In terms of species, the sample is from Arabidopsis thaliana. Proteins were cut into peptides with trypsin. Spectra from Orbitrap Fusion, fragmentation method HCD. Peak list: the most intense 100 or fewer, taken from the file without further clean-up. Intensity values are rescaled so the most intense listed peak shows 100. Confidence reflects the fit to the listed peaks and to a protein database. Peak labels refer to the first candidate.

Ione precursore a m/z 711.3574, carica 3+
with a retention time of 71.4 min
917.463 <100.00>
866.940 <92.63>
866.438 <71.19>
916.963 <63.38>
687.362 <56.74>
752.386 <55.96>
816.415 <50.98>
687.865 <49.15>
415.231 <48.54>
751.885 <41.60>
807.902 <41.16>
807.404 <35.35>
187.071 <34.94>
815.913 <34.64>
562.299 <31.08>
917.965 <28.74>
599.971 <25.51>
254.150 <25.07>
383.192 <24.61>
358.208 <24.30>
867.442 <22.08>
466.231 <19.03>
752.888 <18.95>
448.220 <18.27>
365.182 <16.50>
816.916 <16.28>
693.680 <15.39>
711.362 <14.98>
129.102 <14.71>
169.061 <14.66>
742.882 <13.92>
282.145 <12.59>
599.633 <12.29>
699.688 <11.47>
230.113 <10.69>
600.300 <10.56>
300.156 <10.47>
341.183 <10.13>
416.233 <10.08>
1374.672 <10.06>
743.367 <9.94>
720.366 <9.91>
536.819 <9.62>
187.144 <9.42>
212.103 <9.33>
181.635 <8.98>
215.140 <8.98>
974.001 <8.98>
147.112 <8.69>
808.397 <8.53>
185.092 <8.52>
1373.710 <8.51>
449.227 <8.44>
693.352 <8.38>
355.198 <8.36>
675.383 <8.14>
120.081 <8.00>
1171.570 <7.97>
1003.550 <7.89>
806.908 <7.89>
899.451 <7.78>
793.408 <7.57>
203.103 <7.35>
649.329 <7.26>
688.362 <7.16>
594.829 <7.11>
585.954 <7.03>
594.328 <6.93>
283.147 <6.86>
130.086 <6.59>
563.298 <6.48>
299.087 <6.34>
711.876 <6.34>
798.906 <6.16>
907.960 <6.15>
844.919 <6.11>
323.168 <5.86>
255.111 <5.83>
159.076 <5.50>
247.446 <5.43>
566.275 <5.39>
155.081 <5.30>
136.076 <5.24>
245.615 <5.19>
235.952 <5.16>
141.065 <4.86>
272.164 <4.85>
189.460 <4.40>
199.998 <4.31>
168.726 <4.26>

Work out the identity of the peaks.
147.112 [y1], 358.208 [y3], 415.231 [y4], 562.299 [y5], 675.383 [y6], 536.819 [y9^2], 594.328 [y10^2], 1373.710 [y12], 687.362 [y12^2], 751.885 [y13^2], 815.913 [y14^2], 866.438 [y15^2], 916.963 [y16^2], 187.071 [b2], 300.156 [b3], 129.102 [y1-18], 130.086 [y1-17], 341.183 [y3-17], 742.882 [y13-18^2], 743.367 [y13-17^2], 806.908 [y14-18^2], 807.404 [y14-17^2], 907.960 [y16-18^2], 169.061 [b2-18], 282.145 [b3-18], 383.192 [b4-18], 159.076 [a2], 272.164 [a3], 711.362 [p^3], 155.081 [int. GP], 185.092 [int. TT-18], 187.144 [int. LT-28], 203.103 [int. TT], 212.103 [int. PN], 215.140 [int. LT], 230.113 [int. TQ], 120.081 [immonium F], 416.233 [y4 isotope], 563.298 [y5 isotope], 594.829 [y10^2 isotope], 687.865 [y12^2 isotope], 688.362 [y12^2 2nd isotope], 752.386 [y13^2 isotope], 752.888 [y13^2 2nd isotope], 807.902 [y14-17^2 isotope], 808.397 [y14-17^2 2nd isotope], 816.415 [y14^2 isotope], 816.916 [y14^2 2nd isotope], 866.940 [y15^2 isotope], 867.442 [y15^2 2nd isotope], 917.463 [y16^2 isotope], 917.965 [y16^2 2nd isotope]

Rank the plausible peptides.
1. EGLTTQEGEDRIQIFGPNK (confidence 99%)

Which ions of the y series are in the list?
y1, y3, y4, y5, y6, y9, y10, y12, y13, y14, y15 and y16.

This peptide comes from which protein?
ATPase 2, plasma membrane-type (AHA2, P19456), residues 31 to 49 (not unique: other genes encoding it, 1).